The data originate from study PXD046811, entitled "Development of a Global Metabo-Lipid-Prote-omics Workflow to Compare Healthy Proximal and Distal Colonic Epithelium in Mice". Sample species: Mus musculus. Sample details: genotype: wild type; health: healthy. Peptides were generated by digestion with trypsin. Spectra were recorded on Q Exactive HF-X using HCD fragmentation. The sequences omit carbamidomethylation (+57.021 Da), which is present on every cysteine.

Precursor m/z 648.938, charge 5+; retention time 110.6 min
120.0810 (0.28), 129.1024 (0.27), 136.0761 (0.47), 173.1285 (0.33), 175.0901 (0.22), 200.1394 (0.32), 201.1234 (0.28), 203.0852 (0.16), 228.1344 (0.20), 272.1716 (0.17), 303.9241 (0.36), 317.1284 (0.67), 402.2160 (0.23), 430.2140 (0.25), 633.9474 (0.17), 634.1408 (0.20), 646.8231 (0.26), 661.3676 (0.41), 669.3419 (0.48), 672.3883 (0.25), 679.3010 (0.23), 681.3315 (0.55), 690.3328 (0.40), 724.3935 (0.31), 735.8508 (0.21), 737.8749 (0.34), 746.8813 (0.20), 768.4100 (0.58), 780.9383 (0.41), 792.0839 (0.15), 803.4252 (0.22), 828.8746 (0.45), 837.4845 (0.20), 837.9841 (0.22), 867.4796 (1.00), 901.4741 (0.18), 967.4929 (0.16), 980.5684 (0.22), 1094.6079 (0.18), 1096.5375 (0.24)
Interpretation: KLEGDASDFHEQIADLQAQIAELKMQLAK (confidence 60%)
Observed mass: 3239.654 Da
Interpreted peaks:
y12++ 672.39
b12++ 679.30
b13++ 735.85
b15++ 828.87
y1-H2O 129.10
y2-H2O 200.14
y2-NH3 201.12
b20-H2O++ 1096.54
immonium F 120.08
Likely co-fragmented peptide: AMNIVVPFMFK (2+), giving b2 203.09, b3 317.13, b4 430.21, y5 669.34, y6 768.41, y7 867.48, y8 980.57, y9 1094.61